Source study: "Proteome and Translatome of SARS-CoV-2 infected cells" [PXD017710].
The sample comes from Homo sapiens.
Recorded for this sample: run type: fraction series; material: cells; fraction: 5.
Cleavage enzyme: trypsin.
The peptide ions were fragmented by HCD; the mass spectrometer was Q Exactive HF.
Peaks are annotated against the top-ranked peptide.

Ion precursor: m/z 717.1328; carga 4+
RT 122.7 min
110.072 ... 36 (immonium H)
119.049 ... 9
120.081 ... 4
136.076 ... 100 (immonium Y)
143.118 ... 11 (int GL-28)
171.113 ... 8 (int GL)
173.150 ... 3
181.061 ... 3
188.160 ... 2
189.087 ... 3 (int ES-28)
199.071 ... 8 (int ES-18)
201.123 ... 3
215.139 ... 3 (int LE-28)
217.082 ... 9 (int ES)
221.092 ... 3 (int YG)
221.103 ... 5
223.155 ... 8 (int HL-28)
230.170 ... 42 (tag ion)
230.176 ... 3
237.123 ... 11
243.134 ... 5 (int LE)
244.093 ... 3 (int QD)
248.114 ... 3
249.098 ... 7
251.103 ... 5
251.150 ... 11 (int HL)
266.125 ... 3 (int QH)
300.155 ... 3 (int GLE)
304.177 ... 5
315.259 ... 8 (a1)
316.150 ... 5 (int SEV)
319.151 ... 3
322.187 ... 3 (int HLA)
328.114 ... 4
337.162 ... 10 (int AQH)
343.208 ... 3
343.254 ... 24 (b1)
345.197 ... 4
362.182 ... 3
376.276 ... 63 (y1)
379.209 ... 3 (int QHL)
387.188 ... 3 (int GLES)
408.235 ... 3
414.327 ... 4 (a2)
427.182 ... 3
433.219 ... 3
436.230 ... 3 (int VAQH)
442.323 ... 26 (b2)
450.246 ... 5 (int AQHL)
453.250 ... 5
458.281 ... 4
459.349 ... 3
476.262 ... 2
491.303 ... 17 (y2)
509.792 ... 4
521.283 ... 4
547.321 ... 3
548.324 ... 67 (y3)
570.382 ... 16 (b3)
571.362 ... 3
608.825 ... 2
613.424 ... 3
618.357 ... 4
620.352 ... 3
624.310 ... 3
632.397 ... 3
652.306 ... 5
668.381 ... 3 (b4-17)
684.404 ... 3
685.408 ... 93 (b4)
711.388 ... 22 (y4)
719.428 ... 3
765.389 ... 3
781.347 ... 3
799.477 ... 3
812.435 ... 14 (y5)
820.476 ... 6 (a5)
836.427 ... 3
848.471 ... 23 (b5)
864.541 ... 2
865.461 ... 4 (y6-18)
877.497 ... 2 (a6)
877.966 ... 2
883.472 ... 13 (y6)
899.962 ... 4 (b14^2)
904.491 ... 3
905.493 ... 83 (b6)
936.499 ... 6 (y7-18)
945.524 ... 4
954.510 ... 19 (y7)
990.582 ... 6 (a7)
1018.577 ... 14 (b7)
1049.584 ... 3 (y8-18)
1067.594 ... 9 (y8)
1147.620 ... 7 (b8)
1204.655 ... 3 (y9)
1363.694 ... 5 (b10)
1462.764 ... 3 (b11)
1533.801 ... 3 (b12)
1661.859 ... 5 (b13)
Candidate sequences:
1. [TMT6plex]-LVQDYGLESEVAQHLAATYGDK[TMT6plex] [99%]
Mods: a TMT 6/10/11-plex tag on the N-terminus and a TMT 6/10/11-plex tag on K22 | Molecular formula: C122[13C]8H203N29[15N]2O41 | Error: +2.1 ppm | Bonds covered: 20 of 21 | Species: Homo sapiens | Observed mass: 2864.502 Da